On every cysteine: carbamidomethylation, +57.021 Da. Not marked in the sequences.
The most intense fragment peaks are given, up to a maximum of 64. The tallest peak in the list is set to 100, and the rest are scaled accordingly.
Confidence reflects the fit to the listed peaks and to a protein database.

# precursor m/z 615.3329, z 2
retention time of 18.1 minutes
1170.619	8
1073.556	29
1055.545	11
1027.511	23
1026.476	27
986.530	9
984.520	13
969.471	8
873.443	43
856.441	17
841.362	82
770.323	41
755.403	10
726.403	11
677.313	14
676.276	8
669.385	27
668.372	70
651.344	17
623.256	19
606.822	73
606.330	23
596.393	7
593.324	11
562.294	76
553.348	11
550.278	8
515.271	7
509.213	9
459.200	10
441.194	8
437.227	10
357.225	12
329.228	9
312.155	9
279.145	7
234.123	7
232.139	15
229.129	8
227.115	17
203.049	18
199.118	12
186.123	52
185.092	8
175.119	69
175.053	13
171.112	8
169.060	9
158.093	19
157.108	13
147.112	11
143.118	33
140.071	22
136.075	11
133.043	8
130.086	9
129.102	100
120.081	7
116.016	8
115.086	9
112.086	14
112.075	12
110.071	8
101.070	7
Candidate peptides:
1) RSLPVDSTQAR | very strong
Modifications: none
Error: -0.9 ppm
Backbone bonds with an ion: 9 of 10
Observed mass: 1228.651 Da
Identified fragments:
y1	175.119
y5	562.294
y6	677.313
y8	873.443
y8²⁺	437.227
y9	986.530
y10	1073.556
b3	357.225
b5	553.348
b6	668.372
b7	755.403
b8	856.441
b9	984.520
b10	1055.545
y1-H2O	157.108
y1-NH3	158.093
y2-NH3	229.129
b2-NH3	227.115
b6-NH3	651.344
a3	329.228
parent-H2O²⁺	606.330
parent-NH3²⁺	606.822
internal-PVD	312.155
Q immonium	101.070
R-NH3 immonium	112.086

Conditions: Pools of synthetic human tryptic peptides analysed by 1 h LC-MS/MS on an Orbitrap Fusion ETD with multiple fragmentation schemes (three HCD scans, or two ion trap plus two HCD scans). Fragmentation = HCD. No biological sample was used; the peptides were synthesised.